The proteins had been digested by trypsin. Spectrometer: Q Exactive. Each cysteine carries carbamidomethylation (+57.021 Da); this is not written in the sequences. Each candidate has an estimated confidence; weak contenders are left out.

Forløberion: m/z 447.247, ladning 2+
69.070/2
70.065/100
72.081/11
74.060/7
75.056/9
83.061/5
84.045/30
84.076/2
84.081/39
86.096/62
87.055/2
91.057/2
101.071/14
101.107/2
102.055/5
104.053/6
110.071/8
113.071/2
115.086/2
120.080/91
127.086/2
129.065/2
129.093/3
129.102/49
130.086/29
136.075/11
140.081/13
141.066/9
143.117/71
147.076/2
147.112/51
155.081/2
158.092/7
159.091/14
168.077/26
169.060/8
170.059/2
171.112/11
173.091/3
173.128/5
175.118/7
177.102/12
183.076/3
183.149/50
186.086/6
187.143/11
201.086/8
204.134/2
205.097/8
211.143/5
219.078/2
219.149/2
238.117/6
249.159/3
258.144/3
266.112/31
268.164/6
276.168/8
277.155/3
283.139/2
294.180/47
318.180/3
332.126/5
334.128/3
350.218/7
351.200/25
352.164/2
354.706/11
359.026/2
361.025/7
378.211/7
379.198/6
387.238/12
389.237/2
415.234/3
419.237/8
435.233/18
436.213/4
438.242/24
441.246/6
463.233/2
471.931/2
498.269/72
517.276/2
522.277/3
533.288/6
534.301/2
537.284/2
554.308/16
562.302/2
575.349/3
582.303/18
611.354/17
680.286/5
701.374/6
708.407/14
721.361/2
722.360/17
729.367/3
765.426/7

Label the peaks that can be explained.
y1 +K at 147.112 | y2 +F at 294.180 | y3 +F at 441.246 | y4 +G at 498.269 | y5 +I at 611.354 | y6 +P at 708.407 | y6(2+) at 354.706 | y7 +G at 765.426 | b2 +QG at 186.086 | b3 +P at 283.139 | y1-H2O at 129.102 | y1-NH3 at 130.086 | y2-H2O at 276.168 | y2-NH3 at 277.155 | b2-H2O at 168.077 | b2-NH3 at 169.060 | b3-NH3 at 266.112 | b4-H2O at 378.211 | b4-NH3 at 379.198 | b5-H2O at 435.233 | b5-NH3 at 436.213 | b6-H2O at 582.303 | b7-H2O at 729.367 | a1 at 101.071 | a2 at 158.092 | precursor-H2O(2+) at 438.242 | internal-GP-CO at 127.086 | internal-IG-CO at 143.117 | internal-GP at 155.081 | internal-IG at 171.112 | internal-GF-CO at 177.102 | internal-PI-CO at 183.149 | internal-GF at 205.097 | internal-PI at 211.143 | internal-GPI at 268.164 | internal-IGF at 318.180 | internal-GFF at 352.164 | internal-PIGF at 415.234 | internal-PIGFF at 562.302 | imm. P at 70.065 | imm. Q-NH3 at 84.045 | imm. K-NH3 at 84.081 | imm. L/I at 86.096 | imm. K at 101.107 | imm. F at 120.080

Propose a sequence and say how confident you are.
QGPIGFFK
Assignment confidence: 0.99
Close rivals: -

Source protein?
Protein HID1,Mitochondrial dicarboxylate carrier,Mitochondrial dicarboxylate transporter (MEDL_43904, A0A8S3TBQ1), residues 246 to 253.